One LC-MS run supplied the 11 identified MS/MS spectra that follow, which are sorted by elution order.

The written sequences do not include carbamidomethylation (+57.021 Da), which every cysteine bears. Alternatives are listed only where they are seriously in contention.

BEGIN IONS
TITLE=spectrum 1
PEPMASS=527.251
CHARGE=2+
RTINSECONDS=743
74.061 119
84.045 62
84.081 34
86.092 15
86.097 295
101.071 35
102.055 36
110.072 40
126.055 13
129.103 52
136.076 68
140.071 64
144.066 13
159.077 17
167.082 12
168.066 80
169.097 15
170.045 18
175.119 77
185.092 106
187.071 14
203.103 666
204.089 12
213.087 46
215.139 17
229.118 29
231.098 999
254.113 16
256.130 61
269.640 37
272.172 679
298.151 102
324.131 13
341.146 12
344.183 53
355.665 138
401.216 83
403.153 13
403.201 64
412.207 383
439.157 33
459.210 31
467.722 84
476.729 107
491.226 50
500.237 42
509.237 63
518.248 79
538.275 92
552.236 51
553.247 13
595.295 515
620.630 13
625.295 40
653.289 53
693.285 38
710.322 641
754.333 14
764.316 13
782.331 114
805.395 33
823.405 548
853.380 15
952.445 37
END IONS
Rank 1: TEIDGHEPR
Chance of being right: 0.99
Calculated mass: 1052.4887 Da | Intensity explained: 87% | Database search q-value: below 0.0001
Matched peaks: 74.061 [a1], 84.045 [imm. E-H2O], 86.097 [imm. L/I], 102.055 [imm. E], 110.072 [imm. H], 175.119 [y1], 203.103 [a2], 213.087 [b2-H2O], 229.118 [internal ID], 231.098 [b2], 269.640 [y4^2+], 272.172 [y2], 298.151 [y5^2+], 324.131 [internal GHE], 344.183 [b3], 355.665 [y6^2+], 401.216 [y3], 403.201 [y7-H2O^2+], 412.207 [y7^2+], 439.157 [internal DGHE], 459.210 [b4], 467.722 [y8-H2O^2+], 476.729 [y8^2+], 518.248 [prec-H2O^2+], 538.275 [y4], 595.295 [y5], 625.295 [a6], 653.289 [b6], 710.322 [y6], 754.333 [a7], 764.316 [b7-H2O], 782.331 [b7], 805.395 [y7-H2O], 823.405 [y7], 952.445 [y8]

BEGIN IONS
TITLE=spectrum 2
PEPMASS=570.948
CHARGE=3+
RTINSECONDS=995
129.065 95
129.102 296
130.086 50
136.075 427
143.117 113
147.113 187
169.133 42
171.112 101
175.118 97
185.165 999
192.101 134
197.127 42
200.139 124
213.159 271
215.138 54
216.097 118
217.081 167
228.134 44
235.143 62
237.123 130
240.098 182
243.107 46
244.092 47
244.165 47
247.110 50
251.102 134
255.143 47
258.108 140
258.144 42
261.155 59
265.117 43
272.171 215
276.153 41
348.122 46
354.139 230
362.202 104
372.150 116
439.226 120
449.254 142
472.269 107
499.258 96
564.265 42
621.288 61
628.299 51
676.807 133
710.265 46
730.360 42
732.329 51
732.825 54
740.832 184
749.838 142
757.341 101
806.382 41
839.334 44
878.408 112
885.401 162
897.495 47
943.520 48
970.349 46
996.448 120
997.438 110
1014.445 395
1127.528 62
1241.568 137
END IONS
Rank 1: VIEQNIEQEEHTNK
Chance of being right: 0.99
Calculated mass: 1709.8220 Da | Intensity explained: 58% | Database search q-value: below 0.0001
Matched peaks: 129.102 [y1-H2O], 130.086 [y1-NH3], 147.113 [y1], 185.165 [a2], 200.139 [internal NI-CO], 213.159 [b2], 216.097 [internal TN], 228.134 [internal NI], 240.098 [internal EQ-H2O], 243.107 [internal QN], 258.108 [internal EQ], 261.155 [y2], 354.139 [internal EQN-H2O], 362.202 [y3], 372.150 [internal EQN], 499.258 [y4], 564.265 [y9^2+], 621.288 [y10^2+], 628.299 [y5], 676.807 [y11-NH3^2+], 740.832 [y12-H2O^2+], 749.838 [y12^2+], 757.341 [y6], 806.382 [y13^2+], 885.401 [y7], 1014.445 [y8], 1127.528 [y9], 1241.568 [y10]

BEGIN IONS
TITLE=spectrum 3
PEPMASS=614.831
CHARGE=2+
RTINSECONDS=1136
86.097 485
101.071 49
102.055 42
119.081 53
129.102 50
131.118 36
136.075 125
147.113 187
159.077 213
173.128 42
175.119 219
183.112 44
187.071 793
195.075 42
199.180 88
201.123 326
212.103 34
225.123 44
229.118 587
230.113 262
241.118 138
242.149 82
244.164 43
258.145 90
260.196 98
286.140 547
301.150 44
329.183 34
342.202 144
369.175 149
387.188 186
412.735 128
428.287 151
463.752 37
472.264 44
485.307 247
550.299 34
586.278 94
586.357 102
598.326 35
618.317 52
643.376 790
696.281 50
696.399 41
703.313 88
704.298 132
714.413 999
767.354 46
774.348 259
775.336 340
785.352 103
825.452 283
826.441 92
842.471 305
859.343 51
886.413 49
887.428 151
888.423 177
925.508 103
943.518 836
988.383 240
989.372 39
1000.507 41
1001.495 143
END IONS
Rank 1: DAVTQAGTGPALK
Chance of being right: 0.99
Calculated mass: 1227.6459 Da | Intensity explained: 67% | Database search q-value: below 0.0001
Matched peaks: 86.097 [imm. L/I], 101.071 [imm. Q], 129.102 [y1-H2O], 147.113 [y1], 159.077 [a2], 173.128 [internal VT-CO], 183.112 [internal VT-H2O], 187.071 [b2], 201.123 [internal VT], 212.103 [internal TQ-H2O], 230.113 [internal TQ], 258.145 [a3], 260.196 [y2], 286.140 [b3], 301.150 [internal TQA], 329.183 [internal VTQ], 369.175 [b4-H2O], 387.188 [b4], 412.735 [y9-H2O^2+], 428.287 [y4], 463.752 [y10-NH3^2+], 472.264 [y10^2+], 485.307 [y5], 586.278 [b6], 586.357 [y6], 643.376 [y7], 696.399 [y8-H2O], 714.413 [y8], 825.452 [y9-NH3], 842.471 [y9], 925.508 [y10-H2O], 943.518 [y10]

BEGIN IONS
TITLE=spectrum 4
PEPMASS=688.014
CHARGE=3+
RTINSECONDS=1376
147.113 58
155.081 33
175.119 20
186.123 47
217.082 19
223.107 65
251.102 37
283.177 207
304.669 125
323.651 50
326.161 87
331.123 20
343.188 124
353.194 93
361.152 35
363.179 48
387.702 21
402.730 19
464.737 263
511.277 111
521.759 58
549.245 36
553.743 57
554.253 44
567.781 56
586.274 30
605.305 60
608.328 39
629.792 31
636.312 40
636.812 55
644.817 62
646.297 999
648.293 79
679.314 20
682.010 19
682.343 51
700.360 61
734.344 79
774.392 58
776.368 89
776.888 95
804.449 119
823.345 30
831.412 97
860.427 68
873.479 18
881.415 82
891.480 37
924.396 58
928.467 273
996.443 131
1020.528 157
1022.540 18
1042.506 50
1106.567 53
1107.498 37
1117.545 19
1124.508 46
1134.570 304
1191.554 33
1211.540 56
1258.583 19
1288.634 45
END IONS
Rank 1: WRPAPPVSENPGKPGEMGR
Chance of being right: 0.99
Calculated mass: 2061.0214 Da | Intensity explained: 77% | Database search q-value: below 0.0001
Matched peaks: 155.081 [internal PG], 175.119 [y1], 186.123 [internal GK], 217.082 [internal SE], 283.177 [internal PGK], 304.669 [b5^2+], 323.651 [y6^2+], 326.161 [b2-NH3], 331.123 [internal SEN], 343.188 [b2], 353.194 [b6^2+], 363.179 [y3], 387.702 [y7^2+], 402.730 [b7^2+], 464.737 [y9^2+], 511.277 [b4], 521.759 [y10^2+], 549.245 [y5], 567.781 [b10^2+], 586.274 [y11^2+], 608.328 [b5], 629.792 [y12^2+], 636.312 [b12-NH3^2+], 636.812 [b12-NH3^2+ isotope], 644.817 [b12^2+], 646.297 [y6], 682.010 [prec-H2O^3+], 682.343 [prec-NH3^3+], 700.360 [b13-NH3^2+], 774.392 [y7], 804.449 [b7], 831.412 [y8], 860.427 [y17^2+], 873.479 [b8-H2O], 891.480 [b8], 928.467 [y9], 1020.528 [b9], 1042.506 [y10], 1106.567 [a10], 1117.545 [b10-NH3], 1134.570 [b10], 1258.583 [y12], 1288.634 [b12]

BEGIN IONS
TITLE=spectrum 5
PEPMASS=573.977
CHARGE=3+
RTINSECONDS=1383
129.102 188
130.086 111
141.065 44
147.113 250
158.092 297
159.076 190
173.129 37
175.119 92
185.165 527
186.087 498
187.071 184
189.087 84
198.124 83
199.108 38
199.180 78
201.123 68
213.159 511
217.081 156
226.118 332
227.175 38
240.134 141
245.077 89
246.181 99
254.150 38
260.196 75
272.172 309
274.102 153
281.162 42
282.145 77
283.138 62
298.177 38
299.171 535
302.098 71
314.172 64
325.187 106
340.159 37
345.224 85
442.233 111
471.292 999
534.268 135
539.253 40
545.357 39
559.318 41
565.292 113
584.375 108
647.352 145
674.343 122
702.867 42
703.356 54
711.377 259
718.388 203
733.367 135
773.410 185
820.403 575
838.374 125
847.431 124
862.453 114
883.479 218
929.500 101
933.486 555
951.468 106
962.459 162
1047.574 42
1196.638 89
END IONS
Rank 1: NAIPQGGAQGNQIPQVK
Chance of being right: 0.90
Calculated mass: 1718.9064 Da | Intensity explained: 36% | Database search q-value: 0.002
Matched peaks: 129.102 [y1-H2O], 130.086 [y1-NH3], 147.113 [y1], 158.092 [a2], 186.087 [b2], 246.181 [y2], 281.162 [b3-H2O], 282.145 [b3-NH3], 283.138 [internal PQG], 299.171 [b3], 325.187 [internal PQV], 340.159 [internal PQGG], 471.292 [y4], 539.253 [internal PQGGAQ], 584.375 [y5], 702.867 [y14-NH3^2+], 711.377 [y14^2+], 1196.638 [y12]

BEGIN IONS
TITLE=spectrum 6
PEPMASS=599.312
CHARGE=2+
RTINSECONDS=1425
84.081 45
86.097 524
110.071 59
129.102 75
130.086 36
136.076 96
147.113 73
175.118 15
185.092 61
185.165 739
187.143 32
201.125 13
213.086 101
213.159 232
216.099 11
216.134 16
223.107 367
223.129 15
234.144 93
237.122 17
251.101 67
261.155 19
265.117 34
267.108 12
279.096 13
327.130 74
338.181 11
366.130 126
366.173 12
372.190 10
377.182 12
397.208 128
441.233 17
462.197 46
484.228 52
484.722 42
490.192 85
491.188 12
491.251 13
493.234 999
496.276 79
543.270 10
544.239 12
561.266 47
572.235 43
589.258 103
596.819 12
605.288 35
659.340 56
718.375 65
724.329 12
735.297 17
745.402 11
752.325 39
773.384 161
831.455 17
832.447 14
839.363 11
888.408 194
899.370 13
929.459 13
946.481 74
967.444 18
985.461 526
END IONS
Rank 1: IVPDNYVYSK
Chance of being right: 0.99
Calculated mass: 1196.6077 Da | Intensity explained: 85% | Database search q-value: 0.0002
Matched peaks: 84.081 [imm. K-NH3], 86.097 [imm. L/I], 129.102 [y1-H2O], 130.086 [y1-NH3], 136.076 [imm. Y], 147.113 [y1], 185.092 [internal PD-CO], 185.165 [a2], 213.086 [internal PD], 213.159 [b2], 216.134 [y2-H2O], 223.107 [internal YS-CO], 234.144 [y2], 251.101 [internal YS], 327.130 [internal PDN], 377.182 [internal NYV], 397.208 [y3], 484.228 [y8-H2O^2+], 484.722 [y8-NH3^2+], 490.192 [internal PDNY], 493.234 [y8^2+], 496.276 [y4], 589.258 [internal PDNYV], 659.340 [y5], 752.325 [internal PDNYVY], 773.384 [y6], 888.408 [y7], 967.444 [y8-H2O], 985.461 [y8]

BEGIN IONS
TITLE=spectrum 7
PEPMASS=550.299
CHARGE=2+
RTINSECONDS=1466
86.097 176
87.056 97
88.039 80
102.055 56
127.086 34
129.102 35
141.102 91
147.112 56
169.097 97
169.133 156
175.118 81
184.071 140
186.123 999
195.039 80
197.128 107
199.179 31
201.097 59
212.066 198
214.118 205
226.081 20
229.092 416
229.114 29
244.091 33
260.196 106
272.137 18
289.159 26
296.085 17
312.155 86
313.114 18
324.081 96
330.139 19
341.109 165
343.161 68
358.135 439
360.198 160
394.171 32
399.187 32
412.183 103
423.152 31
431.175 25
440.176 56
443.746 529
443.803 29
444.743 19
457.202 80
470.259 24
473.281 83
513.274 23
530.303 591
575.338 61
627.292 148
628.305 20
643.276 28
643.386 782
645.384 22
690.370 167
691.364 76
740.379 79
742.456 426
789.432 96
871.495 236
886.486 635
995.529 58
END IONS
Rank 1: NNEVLGLANR
Chance of being right: 0.99
Calculated mass: 1098.5782 Da | Intensity explained: 48% | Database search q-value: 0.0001
Matched peaks: 86.097 [imm. L/I], 87.056 [a1], 102.055 [imm. E], 175.118 [y1], 201.097 [a2], 212.066 [b2-NH3], 226.081 [internal NE-H2O], 229.092 [b2], 244.091 [internal NE], 272.137 [y2-NH3], 289.159 [y2], 330.139 [a3], 341.109 [b3-NH3], 343.161 [internal NEV], 358.135 [b3], 360.198 [y3], 440.176 [b4-NH3], 457.202 [b4], 473.281 [y4], 513.274 [y5-NH3], 530.303 [y5], 643.386 [y6], 742.456 [y7], 871.495 [y8]

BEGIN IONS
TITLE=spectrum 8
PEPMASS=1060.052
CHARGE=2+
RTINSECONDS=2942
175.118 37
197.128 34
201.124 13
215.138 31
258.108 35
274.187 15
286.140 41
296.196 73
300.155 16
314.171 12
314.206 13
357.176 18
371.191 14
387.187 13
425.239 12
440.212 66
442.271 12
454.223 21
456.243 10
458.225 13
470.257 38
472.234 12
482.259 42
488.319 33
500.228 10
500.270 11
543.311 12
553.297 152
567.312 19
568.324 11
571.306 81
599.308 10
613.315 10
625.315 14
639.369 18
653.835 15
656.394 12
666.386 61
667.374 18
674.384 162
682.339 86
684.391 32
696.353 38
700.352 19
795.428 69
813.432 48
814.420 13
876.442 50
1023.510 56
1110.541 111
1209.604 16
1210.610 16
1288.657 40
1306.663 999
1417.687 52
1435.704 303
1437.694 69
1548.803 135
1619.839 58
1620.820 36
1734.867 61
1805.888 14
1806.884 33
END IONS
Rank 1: LTVADALEPVSFSDGETIVR
Chance of being right: 0.99
Calculated mass: 2118.0845 Da | Intensity explained: 78% | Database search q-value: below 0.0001
Matched peaks: 175.118 [y1], 197.128 [b2-H2O], 201.124 [internal TV], 215.138 [b2], 258.108 [internal ADA], 274.187 [y2], 286.140 [internal VAD], 296.196 [b3-H2O], 300.155 [internal DAL], 314.171 [internal ALE], 314.206 [b3], 357.176 [internal VADA], 371.191 [internal ADAL], 387.187 [internal TVAD], 482.259 [b5-H2O], 488.319 [y4], 500.270 [b5], 543.311 [a6], 553.297 [b6-H2O], 571.306 [b6], 653.835 [y12^2+], 656.394 [a7], 666.386 [b7-H2O], 674.384 [y6], 684.391 [b7], 795.428 [b8-H2O], 813.432 [b8], 876.442 [y8], 1023.510 [y9], 1110.541 [y10], 1209.604 [y11], 1210.610 [y11 isotope], 1288.657 [y12-H2O], 1306.663 [y12], 1417.687 [y13-H2O], 1435.704 [y13], 1619.839 [y15], 1805.888 [y17]

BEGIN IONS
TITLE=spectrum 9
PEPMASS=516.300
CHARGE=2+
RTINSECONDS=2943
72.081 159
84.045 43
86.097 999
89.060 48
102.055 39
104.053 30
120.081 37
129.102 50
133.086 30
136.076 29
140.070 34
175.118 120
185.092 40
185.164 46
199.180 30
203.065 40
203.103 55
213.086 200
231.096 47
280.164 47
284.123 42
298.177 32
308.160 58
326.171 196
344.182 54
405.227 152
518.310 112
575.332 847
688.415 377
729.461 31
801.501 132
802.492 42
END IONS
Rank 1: ETLLGLVMR
Chance of being right: 0.99
Calculated mass: 1030.5845 Da | Intensity explained: 85% | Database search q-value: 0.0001
Matched peaks: 72.081 [imm. V], 84.045 [imm. E-H2O], 86.097 [imm. L/I], 102.055 [a1], 104.053 [imm. M], 175.118 [y1], 203.103 [a2], 213.086 [b2-H2O], 231.096 [b2], 326.171 [b3-H2O], 344.182 [b3], 405.227 [y3], 518.310 [y4], 575.332 [y5], 688.415 [y6], 801.501 [y7]

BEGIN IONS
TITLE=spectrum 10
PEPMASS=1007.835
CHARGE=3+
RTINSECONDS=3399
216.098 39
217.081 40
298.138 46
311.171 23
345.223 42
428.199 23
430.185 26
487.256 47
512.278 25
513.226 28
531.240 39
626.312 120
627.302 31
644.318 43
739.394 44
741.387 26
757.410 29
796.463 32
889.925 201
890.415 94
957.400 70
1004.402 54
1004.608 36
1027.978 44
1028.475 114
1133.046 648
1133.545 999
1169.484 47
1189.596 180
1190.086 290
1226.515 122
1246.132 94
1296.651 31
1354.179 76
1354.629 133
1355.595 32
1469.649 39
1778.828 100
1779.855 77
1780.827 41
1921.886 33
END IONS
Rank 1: DTVNTLLPIFEPVLDKGPDCSSYDAVR
Chance of being right: 0.99
Calculated mass: 3020.4801 Da | Intensity explained: 77% | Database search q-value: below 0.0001
Matched peaks: 216.098 [internal NT], 217.081 [b2], 298.138 [b3-H2O], 345.223 [y3], 430.185 [b4], 487.256 [internal PIFE], 513.226 [b5-H2O], 531.240 [b5], 626.312 [b6-H2O], 627.302 [b6-NH3], 644.318 [b6], 739.394 [b7-H2O], 757.410 [b7], 889.925 [y16^2+], 957.400 [y8], 1027.978 [y18^2+], 1133.046 [y20^2+], 1133.545 [y20^2+ isotope], 1169.484 [y10], 1189.596 [y21^2+], 1226.515 [y11], 1246.132 [y22^2+], 1296.651 [y23^2+], 1354.629 [y12], 1469.649 [y13], 1778.828 [y16]

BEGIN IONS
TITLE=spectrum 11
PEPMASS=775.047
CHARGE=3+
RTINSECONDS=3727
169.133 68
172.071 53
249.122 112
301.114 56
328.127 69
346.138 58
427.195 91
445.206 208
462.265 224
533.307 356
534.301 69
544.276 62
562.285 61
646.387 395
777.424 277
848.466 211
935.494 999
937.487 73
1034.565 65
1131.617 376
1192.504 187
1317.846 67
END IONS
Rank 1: EFSVVDTNGENPVSAMIASISR
Chance of being right: 0.90
Calculated mass: 2322.1162 Da | Intensity explained: 89% | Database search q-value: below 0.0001
Matched peaks: 172.071 [internal NG], 249.122 [a2], 301.114 [internal NGE], 346.138 [b3-H2O], 445.206 [b4-H2O], 462.265 [y4], 533.307 [y5], 544.276 [b5-H2O], 562.285 [b5], 646.387 [y6], 777.424 [y7], 848.466 [y8], 935.494 [y9], 1034.565 [y10], 1131.617 [y11], 1192.504 [b11]

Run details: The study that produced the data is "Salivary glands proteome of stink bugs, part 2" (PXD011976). Sampled organism(s): Nezara viridula. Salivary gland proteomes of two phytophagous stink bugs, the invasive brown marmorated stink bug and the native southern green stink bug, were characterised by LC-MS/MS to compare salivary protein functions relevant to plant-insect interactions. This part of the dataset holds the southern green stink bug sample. Conditions of this sample: material: salivary glands; sex and stage: mature female; extract: soluble protein extract, trypsin digest. Protease for the digest: trypsin. Acquired on Q Exactive Plus.